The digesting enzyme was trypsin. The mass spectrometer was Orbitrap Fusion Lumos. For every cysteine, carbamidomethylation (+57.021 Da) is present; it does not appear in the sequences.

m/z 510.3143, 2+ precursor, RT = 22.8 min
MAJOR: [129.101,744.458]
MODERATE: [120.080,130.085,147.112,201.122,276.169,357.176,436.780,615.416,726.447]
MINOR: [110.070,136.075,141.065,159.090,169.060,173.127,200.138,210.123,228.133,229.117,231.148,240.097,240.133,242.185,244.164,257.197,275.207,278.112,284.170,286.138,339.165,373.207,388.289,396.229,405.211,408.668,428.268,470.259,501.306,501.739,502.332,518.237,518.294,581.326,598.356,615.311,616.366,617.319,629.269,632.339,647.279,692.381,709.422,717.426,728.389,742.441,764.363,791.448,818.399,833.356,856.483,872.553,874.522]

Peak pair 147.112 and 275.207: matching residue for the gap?
The gap equals 128.095 and corresponds to lysine (K), which has a residue mass of 128.095.

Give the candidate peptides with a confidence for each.
FKELNLKK (high, 99%)

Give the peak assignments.
120.08: imm. F
129.10: y1-H2O+
130.09: y1-NH3+
147.11: y1+
200.14: int LN-CO
228.13: int LN
242.19: int LK
257.20: y2-H2O+
275.21: y2+
276.17: b2+
339.17: int ELN-H2O
357.18: int ELN
388.29: y3+
405.21: b3+
428.27: y7-NH3++
436.78: y7++
470.26: int ELNL
501.31: prec-H2O++
502.33: y4+
518.29: b4+
615.31: b5-NH3+
615.42: y5+
632.34: b5+
726.45: y6-H2O+
728.39: b6-NH3+
744.46: y6+
856.48: b7-NH3+
872.55: y7+

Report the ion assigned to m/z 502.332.
Peak at m/z 502.332, assigned y4+: the last 4 residues (NLKK), charge 1+.

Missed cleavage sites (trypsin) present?
2, C-terminal to K2 and K7.

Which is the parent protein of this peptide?
KAP P-loop domain protein (Fjoh_2126, A5FI21), residues 559 to 566.

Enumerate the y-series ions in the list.
y1, y2, y3, y4, y5, y6 and y7.